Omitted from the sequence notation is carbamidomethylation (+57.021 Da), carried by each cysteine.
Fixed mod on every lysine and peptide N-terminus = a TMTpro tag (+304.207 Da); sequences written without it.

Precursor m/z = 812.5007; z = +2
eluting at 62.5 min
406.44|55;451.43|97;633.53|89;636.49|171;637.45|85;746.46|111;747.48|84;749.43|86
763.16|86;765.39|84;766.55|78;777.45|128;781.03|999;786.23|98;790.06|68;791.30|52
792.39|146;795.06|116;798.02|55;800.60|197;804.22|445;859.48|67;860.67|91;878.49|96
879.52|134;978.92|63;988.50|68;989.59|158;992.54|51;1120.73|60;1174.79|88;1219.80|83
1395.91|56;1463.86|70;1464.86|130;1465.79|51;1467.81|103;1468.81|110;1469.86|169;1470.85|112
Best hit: TVQILEGQK (very high, 99%)
PTMs: only the fixed ones
Monoisotopic mass: 1622.9853 Da
Error: +1.0 ppm
Share of listed intensity explained: 20%
Backbone bonds with an ion: 6 of 8
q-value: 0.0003
Protein's organism: Homo sapiens
Fragment matches: 406.44 (b(1)), 451.43 (y(1)), 633.53 (b(3)), 636.49 (y(3)), 637.45 (y(3) M+1), 746.46 (b(4)), 765.39 (y(4)), 859.48 (b(5)), 860.67 (y(5)-H2O), 878.49 (y(5)), 988.50 (b(6))

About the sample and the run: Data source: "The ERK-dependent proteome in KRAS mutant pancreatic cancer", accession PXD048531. Organism(s): Homo sapiens. The proteins had been digested by trypsin. Tandem mass spectra were obtained on Orbitrap Fusion Lumos by means of CID fragmentation. The fragment scans are low resolution (about ±0.5 m/z).